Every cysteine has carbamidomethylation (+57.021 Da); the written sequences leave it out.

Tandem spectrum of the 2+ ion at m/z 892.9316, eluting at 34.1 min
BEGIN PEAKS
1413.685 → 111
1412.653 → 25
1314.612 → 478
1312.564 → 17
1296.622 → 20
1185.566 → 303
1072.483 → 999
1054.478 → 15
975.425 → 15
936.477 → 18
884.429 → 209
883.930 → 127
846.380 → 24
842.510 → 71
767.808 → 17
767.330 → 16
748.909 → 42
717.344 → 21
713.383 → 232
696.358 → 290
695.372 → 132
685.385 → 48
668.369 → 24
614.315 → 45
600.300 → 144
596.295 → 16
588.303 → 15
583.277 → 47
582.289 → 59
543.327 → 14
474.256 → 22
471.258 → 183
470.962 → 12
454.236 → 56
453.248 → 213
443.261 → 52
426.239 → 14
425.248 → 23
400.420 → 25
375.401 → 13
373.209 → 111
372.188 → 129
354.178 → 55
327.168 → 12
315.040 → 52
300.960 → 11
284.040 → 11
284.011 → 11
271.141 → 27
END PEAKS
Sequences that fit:
#1 VGNTVELPEEENTPEK [99%]
Modified residues: none | Molecular formula: C75H121N19O31 | Calculated monoisotopic mass: 1783.8476 Da | Error: +0.6 ppm | Intensity explained: 90% | Bonds covered: 11 of 15 | Organism: Homo sapiens | Observed mass: 1783.849 Da | Order not fixed by the main ion series: V1-N3, P14-K16
Peak assignments: 373.209 [y3]; 474.256 [y4]; 588.303 [y5]; 717.344 [y6]; 846.380 [y7]; 975.425 [y8]; 1072.483 [y9]; 1185.566 [y10]; 1314.612 [y11]; 1413.685 [y12]; 271.141 [b3]; 372.188 [b4]; 471.258 [b5]; 600.300 [b6]; 713.383 [b7]; 1412.653 [b13]; 1054.478 [y9-18]; 354.178 [b4-18]; 453.248 [b5-18]; 454.236 [b5-17]; 582.289 [b6-18]; 583.277 [b6-17]; 695.372 [b7-18]; 696.358 [b7-17]; 443.261 [a5]; 685.385 [a7]; 883.930 [precursor-18^2]; 884.429 [precursor-17^2]

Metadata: This sample is of Homo sapiens origin. Fragmentation mode: HCD.